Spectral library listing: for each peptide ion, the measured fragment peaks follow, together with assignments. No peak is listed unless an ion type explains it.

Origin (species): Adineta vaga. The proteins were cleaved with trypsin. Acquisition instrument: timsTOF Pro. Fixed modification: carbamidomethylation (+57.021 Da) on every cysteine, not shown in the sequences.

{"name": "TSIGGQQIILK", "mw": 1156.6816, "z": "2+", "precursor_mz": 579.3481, "mz": [243.171, 260.197, 284.161, 356.194, 359.197, 371.169, 373.283, 485.309, 485.814, 570.344, 614.425, 742.475, 767.408, 799.505, 856.525, 898.500, 969.614, 1056.646], "intensity": [25, 37, 39, 34, 45, 55, 43, 41, 46, 70, 71, 49, 39, 244, 999, 27, 210, 60], "label": ["y2-NH3", "y2", "b3-H2O", "IGGQ internal", "b4", "GGQQ internal", "y3", "y9²⁺", "y9²⁺+i", "p-H2O²⁺", "y5", "y6", "b8-H2O", "y7", "y8", "b9", "y9", "y10"]}
Confidence in the match: secure, 99%